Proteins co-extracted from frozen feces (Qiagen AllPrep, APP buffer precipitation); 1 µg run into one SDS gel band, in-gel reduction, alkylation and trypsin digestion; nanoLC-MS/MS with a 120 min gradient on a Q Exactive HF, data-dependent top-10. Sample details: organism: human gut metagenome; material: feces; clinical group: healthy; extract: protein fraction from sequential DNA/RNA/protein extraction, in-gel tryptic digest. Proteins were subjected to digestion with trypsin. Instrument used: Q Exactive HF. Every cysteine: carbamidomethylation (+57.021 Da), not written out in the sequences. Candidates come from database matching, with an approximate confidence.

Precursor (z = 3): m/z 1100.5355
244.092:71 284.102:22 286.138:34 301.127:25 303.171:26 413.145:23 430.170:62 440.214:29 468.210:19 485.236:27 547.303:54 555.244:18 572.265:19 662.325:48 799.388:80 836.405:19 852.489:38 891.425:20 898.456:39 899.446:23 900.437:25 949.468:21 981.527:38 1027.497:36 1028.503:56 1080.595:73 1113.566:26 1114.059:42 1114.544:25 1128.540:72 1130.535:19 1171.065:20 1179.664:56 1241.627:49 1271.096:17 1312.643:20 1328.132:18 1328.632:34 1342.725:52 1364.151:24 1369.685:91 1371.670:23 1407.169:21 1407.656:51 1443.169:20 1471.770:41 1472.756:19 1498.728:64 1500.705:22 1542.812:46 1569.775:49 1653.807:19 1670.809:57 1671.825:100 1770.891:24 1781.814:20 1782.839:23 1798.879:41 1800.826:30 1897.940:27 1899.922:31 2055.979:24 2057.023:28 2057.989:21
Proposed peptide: GLDKASSNAEDGVSAVQTAEGALTEVHS(fo)MLQR
Confidence: fairly high, 90%
Molecular formula: C135H223N41O53S | Error: +3.4 ppm | Matched intensity: 44% | Bond coverage: 16 of 31 | Measured neutral mass: 3298.585 Da
Peak assignments: y15 iso1 1671.825; y12 1369.685; y6 799.388; y9 1128.540; y13 1498.728; y15 1670.809; y19 2+ 1028.503; y4 547.303; y10 1241.627; y14 1569.775; y5 662.325; y16 1798.879; y7 898.456; y8 1027.497; b3 286.138; y17 1897.940; y19 2055.979; y17 2+ 949.468; y11 1312.643; y16-NH3 1781.814; y16-NH3 2+ 891.425; y15-NH3 1653.807